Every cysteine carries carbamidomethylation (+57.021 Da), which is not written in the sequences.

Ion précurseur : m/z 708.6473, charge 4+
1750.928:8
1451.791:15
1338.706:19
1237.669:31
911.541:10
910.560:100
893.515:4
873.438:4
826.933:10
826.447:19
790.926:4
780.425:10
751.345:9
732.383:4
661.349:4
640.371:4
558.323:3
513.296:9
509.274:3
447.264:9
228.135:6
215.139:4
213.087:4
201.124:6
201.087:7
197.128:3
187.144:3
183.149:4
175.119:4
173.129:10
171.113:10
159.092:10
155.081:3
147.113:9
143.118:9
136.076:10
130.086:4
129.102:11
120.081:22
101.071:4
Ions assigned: y1+ +R at 175.12, y8+ at 910.56, y9++ +D at 513.30, y11+ +PD at 1237.67, y12+ +T at 1338.71, y13+ +I at 1451.79, y14++ +E at 790.93, y15++ +A at 826.45, y16+ +V at 1750.93, b2+ +VA at 171.11, y8-NH3++ at 447.26, y12-NH3++ at 661.35, a2+ at 143.12, internal PG at 155.08, internal TI-CO at 187.14, internal TI-H2O at 197.13, internal AE at 201.09, internal PD at 213.09, internal TI at 215.14
ID: VAPGSTIALGTLVAEITPDDPSKVARPR (prob. 0.90)
Modifications: none; Monoisotopic mass: 2830.5553 Da; Precursor mass error: +1.7 ppm; Observed mass: 2830.560 Da; Residues the ladder does not order: V1-A2, P3-L12, P18-D19, P21-P27

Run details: Organism: Trypanosoma brucei. Experimental condition: material: cells; time: bloodstream form. Digestion was done with trypsin. Instrument = Q Exactive. Where isotope peaks gave a fragment's charge, it was converted to its singly charged m/z.